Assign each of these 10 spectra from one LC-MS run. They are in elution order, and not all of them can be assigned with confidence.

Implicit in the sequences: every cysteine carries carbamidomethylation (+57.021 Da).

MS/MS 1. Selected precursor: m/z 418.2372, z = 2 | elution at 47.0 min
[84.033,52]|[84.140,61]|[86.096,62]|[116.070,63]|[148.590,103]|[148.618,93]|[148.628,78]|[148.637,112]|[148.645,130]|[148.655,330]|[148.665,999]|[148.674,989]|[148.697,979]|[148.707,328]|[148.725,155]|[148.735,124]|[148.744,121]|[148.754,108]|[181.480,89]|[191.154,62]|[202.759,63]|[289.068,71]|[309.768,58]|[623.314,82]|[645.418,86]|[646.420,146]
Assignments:
ion	m/z
y5	623.314
b5	645.418
Imm-L/I	86.096
Match: VLLRYDG, 55% or another sequence or form, 45%

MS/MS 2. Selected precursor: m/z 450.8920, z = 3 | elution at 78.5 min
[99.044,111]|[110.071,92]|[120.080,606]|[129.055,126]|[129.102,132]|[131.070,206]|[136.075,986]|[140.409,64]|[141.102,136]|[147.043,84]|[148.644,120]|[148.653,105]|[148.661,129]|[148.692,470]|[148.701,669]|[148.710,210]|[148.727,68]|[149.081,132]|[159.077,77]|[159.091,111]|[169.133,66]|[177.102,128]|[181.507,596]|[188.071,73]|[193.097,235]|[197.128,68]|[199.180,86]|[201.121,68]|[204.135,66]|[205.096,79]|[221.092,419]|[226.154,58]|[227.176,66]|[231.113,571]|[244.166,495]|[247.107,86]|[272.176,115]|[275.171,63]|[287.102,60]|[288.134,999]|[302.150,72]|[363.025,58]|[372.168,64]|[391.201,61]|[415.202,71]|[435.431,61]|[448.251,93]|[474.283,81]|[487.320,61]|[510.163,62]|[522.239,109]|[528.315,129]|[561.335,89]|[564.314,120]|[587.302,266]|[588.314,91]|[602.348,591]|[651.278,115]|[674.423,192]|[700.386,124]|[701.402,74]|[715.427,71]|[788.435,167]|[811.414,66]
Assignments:
ion	m/z
y2 +PK	244.166
y5 +DDL	587.302
y6 +L	700.386
b3 +KFD	391.201
b4 +M	522.239
b5 +E	651.278
y1-H2O	129.102
y2-H2O	226.154
y7-H2O	811.414
Imm-F	120.080
Match: KFDMELDDLPK, 80% or another sequence or form, 20%

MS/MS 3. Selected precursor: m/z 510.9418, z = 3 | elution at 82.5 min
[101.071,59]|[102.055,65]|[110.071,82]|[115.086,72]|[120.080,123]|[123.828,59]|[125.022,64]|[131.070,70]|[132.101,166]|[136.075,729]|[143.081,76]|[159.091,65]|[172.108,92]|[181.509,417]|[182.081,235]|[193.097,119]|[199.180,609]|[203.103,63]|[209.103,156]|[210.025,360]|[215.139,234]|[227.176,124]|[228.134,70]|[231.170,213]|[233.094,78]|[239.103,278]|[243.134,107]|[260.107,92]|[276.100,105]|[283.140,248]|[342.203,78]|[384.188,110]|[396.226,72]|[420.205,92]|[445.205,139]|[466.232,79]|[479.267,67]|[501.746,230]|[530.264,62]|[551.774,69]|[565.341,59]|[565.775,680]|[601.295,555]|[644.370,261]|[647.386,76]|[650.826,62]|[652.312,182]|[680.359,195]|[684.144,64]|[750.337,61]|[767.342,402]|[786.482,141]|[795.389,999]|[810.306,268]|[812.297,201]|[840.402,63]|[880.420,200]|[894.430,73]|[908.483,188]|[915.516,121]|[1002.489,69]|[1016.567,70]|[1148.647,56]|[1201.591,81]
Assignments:
ion	m/z
y1 +L	132.101
y2 +V	231.170
b2 +AH	209.103
b8++	445.205
b9 +L	1002.489
b9++	501.746
b10++ +Q	565.775
b11 +A	1201.591
b11++	601.295
b12++ +V	650.826
Imm-Q	101.071
Imm-E	102.055
Imm-H	110.071
Match: AHVSPHEMLQAVVL, 99%
Matched intensity: 23%; Protein's organism: Homo sapiens; Specificity: one end was not made by the enzyme; Order not shown by the fragments: A1-H2, V3-M8

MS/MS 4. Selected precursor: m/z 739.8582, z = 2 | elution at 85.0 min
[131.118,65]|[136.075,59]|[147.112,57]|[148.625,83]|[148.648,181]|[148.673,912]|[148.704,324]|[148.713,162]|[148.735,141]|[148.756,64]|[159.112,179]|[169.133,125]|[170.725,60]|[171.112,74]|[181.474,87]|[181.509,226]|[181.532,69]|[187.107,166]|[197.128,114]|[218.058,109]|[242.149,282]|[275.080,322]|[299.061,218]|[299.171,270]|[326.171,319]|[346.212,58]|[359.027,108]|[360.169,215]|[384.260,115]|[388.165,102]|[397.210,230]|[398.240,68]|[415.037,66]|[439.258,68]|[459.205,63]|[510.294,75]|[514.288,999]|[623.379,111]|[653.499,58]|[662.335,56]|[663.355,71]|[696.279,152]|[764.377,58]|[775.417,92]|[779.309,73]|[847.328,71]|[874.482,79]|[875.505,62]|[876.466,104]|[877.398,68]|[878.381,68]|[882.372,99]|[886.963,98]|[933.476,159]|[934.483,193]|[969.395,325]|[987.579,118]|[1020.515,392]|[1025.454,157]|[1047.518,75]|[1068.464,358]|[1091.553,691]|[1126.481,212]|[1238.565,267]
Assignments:
ion	m/z
y5	662.335
y7 +LT	876.466
y8 +G	933.476
y9 +S	1020.515
y10 +A	1091.553
b2 +CG	218.058
b3 +G	275.080
b4 +I	388.165
b5 +A	459.205
a4	360.169
Match: CGGIASGLTDQLMR, 99%
Matched intensity: 20%; Protein's organism: Homo sapiens; Specificity: one end was not made by the enzyme; Order not shown by the fragments: C1-G2, L8-T9, D10-R14

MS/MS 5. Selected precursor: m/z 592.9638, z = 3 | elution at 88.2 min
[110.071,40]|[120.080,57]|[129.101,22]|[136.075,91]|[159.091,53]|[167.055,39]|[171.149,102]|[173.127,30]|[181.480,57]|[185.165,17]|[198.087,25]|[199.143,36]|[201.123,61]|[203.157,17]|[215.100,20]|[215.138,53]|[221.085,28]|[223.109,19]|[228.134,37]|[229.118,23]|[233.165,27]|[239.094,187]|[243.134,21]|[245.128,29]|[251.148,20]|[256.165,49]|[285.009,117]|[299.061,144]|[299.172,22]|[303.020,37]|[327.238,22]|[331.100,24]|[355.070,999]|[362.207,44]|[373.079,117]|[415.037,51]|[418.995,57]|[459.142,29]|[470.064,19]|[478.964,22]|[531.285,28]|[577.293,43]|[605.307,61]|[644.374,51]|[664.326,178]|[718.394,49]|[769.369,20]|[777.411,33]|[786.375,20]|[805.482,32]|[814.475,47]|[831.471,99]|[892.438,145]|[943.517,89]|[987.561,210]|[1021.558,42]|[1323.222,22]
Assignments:
ion	m/z
y6	577.293
y7 +S	664.326
y8 +I	777.411
y9 +D	892.438
b2 +LN	228.134
b3 +A	299.172
b7	786.375
y1-H2O	129.101
Imm-W	159.091
Match: LNAAETWVDISSNTAGK, 90%
Matched intensity: 14%; Protein's organism: Homo sapiens; Specificity: one end was not made by the enzyme; Order not shown by the fragments: L1-N2, A4-W7, S12-K17

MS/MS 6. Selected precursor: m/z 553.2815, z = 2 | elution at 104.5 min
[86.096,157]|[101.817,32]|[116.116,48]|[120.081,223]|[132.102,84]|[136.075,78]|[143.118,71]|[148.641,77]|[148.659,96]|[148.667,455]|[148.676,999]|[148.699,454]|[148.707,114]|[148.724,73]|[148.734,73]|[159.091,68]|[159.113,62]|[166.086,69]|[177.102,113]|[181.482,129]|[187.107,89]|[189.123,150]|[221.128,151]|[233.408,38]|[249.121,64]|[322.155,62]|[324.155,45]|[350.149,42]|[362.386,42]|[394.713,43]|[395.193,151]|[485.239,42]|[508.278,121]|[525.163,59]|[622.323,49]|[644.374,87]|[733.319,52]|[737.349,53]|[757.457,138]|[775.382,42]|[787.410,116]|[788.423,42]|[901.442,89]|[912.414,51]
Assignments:
ion	m/z
y1 +L	132.102
y2 +G	189.123
y8	788.423
b2 +SV	187.107
b7	733.319
y9-H2O	901.442
a2	159.113
Imm-L/I	86.096
Match: SVMDATQIAGL, 80% or another sequence or form, 20%

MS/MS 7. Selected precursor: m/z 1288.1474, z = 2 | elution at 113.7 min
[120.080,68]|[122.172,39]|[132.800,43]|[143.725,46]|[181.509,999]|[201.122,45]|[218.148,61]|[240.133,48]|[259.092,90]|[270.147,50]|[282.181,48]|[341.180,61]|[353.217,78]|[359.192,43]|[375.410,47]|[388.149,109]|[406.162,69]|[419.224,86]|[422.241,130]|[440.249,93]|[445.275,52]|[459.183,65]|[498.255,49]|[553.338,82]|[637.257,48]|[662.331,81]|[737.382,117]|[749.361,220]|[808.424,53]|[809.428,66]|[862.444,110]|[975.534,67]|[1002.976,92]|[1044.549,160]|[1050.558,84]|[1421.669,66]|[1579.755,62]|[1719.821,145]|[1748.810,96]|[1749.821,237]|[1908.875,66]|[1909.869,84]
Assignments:
ion	m/z
y6	662.331
y7 +S	749.361
y8 +L	862.444
y9 +L	975.534
Imm-F	120.080
Match: SGPLFNFDVHDDVRLLSDATVEK isolated at M+1, 60% or another sequence or form, 40%

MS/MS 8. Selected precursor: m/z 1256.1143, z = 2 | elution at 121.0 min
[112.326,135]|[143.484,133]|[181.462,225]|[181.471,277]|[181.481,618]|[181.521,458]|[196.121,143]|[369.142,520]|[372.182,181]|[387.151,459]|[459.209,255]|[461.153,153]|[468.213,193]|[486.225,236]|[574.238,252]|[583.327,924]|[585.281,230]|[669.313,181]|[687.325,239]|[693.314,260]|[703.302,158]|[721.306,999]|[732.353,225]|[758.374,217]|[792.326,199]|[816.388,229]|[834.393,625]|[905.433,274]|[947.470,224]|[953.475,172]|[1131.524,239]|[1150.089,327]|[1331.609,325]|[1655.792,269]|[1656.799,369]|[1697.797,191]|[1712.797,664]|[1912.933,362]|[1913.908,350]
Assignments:
ion	m/z
y5	585.281
y6 +F	732.353
y10	1131.524
y12 +AE	1331.609
y15 +PQV	1655.792
y16 +G	1712.797
y18 +SL	1912.933
b3 +EEQ	387.151
b4 +V	486.225
b3-H2O	369.142
b4-H2O	468.213
b6-NH3	669.313
y15 iso1	1656.799
Match: EEQVISLGPQVAEGENVFGVCHI, 90%
Matched intensity: 34%; Protein's organism: Homo sapiens; Specificity: one end was not made by the enzyme; Order not shown by the fragments: E1-Q3, S6-L7, P9-V11, A12-E13, G14-V17, G19-I23

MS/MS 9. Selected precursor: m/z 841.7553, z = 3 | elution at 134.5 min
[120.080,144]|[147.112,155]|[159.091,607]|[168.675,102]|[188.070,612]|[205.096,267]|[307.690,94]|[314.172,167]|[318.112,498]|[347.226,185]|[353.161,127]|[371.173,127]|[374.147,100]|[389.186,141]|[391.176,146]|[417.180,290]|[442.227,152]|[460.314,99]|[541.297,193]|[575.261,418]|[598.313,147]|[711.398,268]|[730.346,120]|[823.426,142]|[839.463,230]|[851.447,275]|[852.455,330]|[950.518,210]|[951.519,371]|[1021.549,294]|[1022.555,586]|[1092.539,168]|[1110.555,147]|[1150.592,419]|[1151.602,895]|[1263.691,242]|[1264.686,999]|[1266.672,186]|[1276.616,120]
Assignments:
ion	m/z
y1 +W	205.096
y2 +W	391.176
y4 +PS	575.261
b3 +AEI	314.172
b4 +Q	442.227
b5 +V	541.297
b6 +G	598.313
b7 +L	711.398
b8 +Q	839.463
int(PSW-H2O)	353.161
int(PSW)	371.173
Imm-W	159.091
Match: AEIQVGLQPGQGEQLLASEPSWW, 90%
Matched intensity: 26%; Protein's organism: Homo sapiens; Specificity: one end was not made by the enzyme; Order not shown by the fragments: A1-I3, P9-E19, P20-S21

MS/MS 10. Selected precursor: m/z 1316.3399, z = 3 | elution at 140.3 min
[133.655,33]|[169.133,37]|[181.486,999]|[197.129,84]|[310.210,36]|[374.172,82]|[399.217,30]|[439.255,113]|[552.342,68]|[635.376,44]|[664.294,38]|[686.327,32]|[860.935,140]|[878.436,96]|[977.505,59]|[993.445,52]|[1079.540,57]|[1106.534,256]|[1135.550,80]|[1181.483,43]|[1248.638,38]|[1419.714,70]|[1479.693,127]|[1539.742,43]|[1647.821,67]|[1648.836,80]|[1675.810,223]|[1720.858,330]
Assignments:
ion	m/z
y5	664.294
y7 +TI	878.436
y8 +V	977.505
y10 +SA	1135.550
y11 +L	1248.638
y13 +GN	1419.714
y16 +PGF	1720.858
y16++	860.935
b8	993.445
b9 +L	1106.534
b12 +PFE	1479.693
b14 +PV	1675.810
y20-NH3++	1079.540
a14	1647.821
int(PV-CO)	169.133
int(PV)	197.129
int(VLP)	310.210
int(PFE)	374.172
int(PVIE)	439.255
int(PVIEI)	552.342
int(PVPVIE)	635.376
a14 iso1	1648.836
Match: (+43.01)-YGIRDDMVLPFEPVPVIEIPGFGNLSAVTICDELK, 30% or another sequence or form, 70%

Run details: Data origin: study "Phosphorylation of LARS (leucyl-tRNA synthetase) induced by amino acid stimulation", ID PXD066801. Derived from Homo sapiens. Sample details: strain: HEK293T; material: cells; genotype: overexpression of FLAG-tagged LARS; extract: anti-FLAG affinity purification, in-gel digest of LARS band. The peptides come from proteins digested with trypsin. Instrument used: Orbitrap Eclipse.